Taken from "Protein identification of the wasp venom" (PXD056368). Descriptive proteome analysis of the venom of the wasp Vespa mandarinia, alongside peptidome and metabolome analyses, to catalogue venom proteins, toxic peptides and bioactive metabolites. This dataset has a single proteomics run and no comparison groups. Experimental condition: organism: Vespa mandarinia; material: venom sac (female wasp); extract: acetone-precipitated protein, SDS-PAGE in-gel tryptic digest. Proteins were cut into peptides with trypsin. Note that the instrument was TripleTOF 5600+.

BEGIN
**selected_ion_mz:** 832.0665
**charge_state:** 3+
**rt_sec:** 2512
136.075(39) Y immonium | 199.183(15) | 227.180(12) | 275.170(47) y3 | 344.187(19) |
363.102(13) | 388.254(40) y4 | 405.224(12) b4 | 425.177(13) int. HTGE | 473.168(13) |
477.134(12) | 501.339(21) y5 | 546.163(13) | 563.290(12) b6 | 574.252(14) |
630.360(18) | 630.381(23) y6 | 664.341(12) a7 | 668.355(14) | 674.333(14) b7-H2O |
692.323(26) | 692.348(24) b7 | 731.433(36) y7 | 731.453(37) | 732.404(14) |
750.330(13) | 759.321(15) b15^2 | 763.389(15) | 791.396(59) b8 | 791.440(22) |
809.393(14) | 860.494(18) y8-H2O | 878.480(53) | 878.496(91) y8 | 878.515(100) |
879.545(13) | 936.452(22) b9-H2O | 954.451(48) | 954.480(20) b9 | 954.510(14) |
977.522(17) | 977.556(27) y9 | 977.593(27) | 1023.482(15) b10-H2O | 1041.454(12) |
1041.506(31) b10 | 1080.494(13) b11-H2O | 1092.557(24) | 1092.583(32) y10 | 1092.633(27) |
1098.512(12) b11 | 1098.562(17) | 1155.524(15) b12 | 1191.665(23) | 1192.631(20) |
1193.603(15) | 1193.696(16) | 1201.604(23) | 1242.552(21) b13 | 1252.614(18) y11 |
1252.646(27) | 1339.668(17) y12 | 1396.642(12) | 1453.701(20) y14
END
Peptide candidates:
1. GPLHTGEVYSGGSC[+57.0215]DVFTELIGAK (confidence 0.99)
PTMs: carbamidomethylation on C14
Monoisotopic mass: 2493.1846 Da
Precursor error: -2.8 ppm
Intensity explained: 49%
Backbone bonds with an ion: 17 of 23
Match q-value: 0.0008
Observed mass: 2493.178 Da